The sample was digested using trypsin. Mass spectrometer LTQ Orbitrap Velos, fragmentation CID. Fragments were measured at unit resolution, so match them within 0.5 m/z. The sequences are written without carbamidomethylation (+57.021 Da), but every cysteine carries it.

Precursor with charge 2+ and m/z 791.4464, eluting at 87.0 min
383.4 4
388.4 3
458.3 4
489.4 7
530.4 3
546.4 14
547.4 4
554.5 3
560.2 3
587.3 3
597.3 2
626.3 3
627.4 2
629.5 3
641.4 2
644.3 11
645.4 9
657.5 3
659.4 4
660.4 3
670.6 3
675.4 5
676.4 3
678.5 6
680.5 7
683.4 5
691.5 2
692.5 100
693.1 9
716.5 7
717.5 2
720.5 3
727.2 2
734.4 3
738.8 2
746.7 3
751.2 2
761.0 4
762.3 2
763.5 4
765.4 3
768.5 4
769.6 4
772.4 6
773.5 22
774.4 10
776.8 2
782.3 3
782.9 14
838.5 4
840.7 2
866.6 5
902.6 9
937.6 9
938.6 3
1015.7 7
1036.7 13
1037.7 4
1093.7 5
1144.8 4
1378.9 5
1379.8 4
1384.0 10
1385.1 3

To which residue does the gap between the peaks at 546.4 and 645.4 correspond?
The difference is 99.0, which corresponds to valine (V), residue mass 99.1.

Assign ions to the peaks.
- 388.4: y4
- 489.4: y5
- 546.4: y6
- 547.4: y6 isotope
- 644.3: y14²⁺
- 645.4: y7
- 680.5: b7
- 692.5: y15²⁺
- 716.5: y8
- 717.5: y8 isotope
- 769.6: y9-H2O
- 866.6: b9
- 902.6: y10
- 937.6: b10
- 938.6: b10 isotope
- 1015.7: y11
- 1036.7: b11
- 1037.7: b11 isotope
- 1093.7: b12
- 1144.8: y12
- 1378.9: b15
- 1379.8: b15 isotope
- 1384.0: y15
- 1385.1: y15 isotope

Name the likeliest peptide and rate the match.
1. VVPAAELDAAVGTLAGK - 0.99

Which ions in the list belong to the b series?
b7, b9, b10, b11, b12 and b15.

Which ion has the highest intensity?
m/z 692.5: y15²⁺, the last 15 residues (PAAELDAAVGTLAGK), charge 2+.

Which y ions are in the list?
y4, y5, y6, y7, y8, y10, y11, y12, y14 and y15.

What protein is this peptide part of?
Enoyl-CoA hydratase/isomerase family protein (MXAN_2712, Q1D8U4), residues 182 to 198.